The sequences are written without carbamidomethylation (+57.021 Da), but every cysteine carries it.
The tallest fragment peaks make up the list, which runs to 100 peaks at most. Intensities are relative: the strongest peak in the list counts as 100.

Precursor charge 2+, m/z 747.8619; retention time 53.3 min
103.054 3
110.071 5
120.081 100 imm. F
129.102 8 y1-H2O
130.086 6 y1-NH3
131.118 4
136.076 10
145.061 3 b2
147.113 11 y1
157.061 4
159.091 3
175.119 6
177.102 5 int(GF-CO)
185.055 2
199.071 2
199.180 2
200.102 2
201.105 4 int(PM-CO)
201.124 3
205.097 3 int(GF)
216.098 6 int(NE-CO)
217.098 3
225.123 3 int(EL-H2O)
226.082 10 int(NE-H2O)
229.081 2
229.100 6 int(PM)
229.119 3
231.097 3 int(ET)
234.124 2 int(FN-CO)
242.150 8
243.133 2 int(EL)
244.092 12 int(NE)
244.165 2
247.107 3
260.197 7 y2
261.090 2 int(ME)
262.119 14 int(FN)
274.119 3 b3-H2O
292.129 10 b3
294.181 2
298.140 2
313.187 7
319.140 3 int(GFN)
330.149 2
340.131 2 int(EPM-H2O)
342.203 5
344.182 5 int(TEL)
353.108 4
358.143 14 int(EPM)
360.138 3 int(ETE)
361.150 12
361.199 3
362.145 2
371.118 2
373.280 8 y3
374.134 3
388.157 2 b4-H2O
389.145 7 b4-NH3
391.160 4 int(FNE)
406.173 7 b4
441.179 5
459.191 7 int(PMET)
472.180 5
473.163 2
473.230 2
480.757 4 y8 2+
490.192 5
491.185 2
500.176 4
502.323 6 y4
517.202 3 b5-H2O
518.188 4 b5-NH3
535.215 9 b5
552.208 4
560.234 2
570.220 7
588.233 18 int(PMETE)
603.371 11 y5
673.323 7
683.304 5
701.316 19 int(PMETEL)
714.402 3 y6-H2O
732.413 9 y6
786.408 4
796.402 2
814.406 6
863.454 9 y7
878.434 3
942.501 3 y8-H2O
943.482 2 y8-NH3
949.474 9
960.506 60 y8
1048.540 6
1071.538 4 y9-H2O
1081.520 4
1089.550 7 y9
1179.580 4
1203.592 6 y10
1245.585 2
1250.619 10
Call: SGFNEPMETELLK
Match probability: 0.99
Mods: none
Elemental formula: C65H103N15O23S
Mass error: +1.4 ppm
Intensity explained: 68%
Cleavages seen: 11 of 12
Protein: Serine protease 55 (PRSS55, A0AC11B4T2)
Protein's organism: Ovis aries

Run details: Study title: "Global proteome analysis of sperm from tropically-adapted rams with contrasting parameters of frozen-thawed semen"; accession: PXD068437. The sample was sourced from Ovis aries. Sample details: strain: hair sheep. The sample was digested using trypsin. Analysis was carried out on Q Exactive Plus.